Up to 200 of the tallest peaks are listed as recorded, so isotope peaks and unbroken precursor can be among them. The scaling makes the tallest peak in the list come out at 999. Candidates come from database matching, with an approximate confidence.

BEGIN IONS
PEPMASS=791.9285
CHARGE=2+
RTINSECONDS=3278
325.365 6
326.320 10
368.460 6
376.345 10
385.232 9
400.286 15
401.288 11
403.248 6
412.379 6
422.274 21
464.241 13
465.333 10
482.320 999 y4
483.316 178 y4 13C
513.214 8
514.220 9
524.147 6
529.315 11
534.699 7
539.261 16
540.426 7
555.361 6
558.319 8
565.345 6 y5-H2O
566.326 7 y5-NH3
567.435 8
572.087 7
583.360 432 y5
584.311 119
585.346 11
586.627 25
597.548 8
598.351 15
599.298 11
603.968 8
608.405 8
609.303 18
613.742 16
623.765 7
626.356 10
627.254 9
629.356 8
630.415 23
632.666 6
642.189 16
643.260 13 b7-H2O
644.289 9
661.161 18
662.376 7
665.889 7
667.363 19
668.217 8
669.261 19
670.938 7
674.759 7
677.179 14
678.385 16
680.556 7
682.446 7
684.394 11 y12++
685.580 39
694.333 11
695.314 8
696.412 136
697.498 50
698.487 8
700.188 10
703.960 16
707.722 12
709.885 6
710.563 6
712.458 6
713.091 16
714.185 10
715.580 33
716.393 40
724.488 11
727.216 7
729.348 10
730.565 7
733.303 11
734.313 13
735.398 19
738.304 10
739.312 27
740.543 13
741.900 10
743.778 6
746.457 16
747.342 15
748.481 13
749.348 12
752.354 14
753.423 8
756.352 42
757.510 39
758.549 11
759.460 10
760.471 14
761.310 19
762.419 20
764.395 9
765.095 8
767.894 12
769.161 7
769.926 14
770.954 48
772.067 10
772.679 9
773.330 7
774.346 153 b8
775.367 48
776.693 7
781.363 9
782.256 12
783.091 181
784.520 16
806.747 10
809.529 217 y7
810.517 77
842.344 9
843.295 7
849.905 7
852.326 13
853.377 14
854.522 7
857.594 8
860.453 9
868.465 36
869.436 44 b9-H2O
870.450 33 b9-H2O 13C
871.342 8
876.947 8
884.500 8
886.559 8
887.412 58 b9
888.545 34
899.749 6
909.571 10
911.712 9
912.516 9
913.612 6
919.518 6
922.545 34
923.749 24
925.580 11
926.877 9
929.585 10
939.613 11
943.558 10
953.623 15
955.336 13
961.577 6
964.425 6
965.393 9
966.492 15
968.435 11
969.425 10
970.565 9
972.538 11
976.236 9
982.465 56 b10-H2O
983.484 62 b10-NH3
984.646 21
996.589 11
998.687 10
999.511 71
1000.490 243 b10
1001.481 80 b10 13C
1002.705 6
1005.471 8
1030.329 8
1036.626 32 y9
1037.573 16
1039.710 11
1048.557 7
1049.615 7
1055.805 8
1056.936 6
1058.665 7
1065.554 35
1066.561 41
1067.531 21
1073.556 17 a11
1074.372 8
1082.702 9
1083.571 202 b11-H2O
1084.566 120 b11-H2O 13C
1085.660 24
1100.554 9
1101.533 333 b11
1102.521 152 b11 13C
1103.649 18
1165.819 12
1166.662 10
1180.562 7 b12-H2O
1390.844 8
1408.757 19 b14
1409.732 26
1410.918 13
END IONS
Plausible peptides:
1. ASGSDENILLTPPIR 0.99
Modified residues: none; Calculated monoisotopic mass: 1581.8362 Da; Explained intensity: 55%; Bonds covered: 7 of 14; Neutral mass: 1581.842 Da

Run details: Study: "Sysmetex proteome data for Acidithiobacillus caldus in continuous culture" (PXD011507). Sample from Acidithiobacillus caldus. Enzymatic digestion was performed using trypsin. The peptide ions were fragmented by CID; the mass spectrometer was LTQ Orbitrap Elite.